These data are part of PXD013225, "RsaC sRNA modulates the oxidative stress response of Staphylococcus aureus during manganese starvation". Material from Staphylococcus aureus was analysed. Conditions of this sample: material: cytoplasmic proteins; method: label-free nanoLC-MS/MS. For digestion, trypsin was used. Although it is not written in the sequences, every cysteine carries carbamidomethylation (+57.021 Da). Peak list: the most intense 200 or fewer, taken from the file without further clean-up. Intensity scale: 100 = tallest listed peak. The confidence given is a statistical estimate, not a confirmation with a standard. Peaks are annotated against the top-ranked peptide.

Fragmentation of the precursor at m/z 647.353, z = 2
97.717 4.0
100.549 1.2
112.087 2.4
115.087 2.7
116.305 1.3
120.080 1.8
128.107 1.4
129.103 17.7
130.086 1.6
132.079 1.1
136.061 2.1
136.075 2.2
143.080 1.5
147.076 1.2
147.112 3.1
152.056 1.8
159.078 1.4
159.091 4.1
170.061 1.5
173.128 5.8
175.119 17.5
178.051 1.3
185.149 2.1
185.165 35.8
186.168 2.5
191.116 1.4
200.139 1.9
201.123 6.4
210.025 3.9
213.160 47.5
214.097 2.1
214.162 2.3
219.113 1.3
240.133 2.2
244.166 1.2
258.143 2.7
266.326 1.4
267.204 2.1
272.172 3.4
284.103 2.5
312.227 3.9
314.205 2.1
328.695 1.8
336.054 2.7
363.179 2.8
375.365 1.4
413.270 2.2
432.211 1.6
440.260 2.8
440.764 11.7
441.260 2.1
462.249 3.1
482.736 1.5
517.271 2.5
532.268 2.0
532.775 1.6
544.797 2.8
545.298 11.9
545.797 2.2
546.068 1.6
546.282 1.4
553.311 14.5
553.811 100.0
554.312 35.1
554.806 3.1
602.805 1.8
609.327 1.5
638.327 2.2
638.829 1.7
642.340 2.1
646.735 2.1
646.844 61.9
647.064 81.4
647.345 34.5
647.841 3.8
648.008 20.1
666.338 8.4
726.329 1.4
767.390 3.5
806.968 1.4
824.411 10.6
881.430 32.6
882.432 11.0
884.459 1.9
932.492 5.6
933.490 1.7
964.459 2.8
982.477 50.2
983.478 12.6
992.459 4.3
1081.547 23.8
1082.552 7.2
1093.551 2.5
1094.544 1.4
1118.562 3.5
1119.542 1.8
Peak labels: 175.119 y1+ | 363.179 y3+ | 462.249 y4+ | 666.338 y6+ | 767.390 y7+ | 824.411 y8+ | 881.430 y9+ | 982.477 y10+ | 1081.547 y11+ | 213.160 b2+ | 312.227 b3+ | 432.211 y9-H2O++ | 964.459 y10-H2O+ | 482.736 y10-H2O++ | 532.268 y11-H2O++ | 185.165 a2+ | 159.078 int. TG | 173.128 int. VT-CO | 201.123 int. VT | 240.133 int. VTG-H2O | 258.143 int. VTG | 314.205 int. LVT | 112.087 R-NH3 immonium | 120.080 F immonium | 186.168 a2+ iso1 | 214.162 b2+ iso1 | 532.775 y11-H2O++ iso1 | 882.432 y9+ iso1 | 983.478 y10+ iso1 | 1082.552 y11+ iso1
Rank 1: VLVTGGTGFVGMR
Probability: 99%
Molecular formula: C57H96N16O16S
Calculated monoisotopic mass: 1292.6911 Da
Cleavages seen: 9 of 12
Measured neutral mass: 1292.691 Da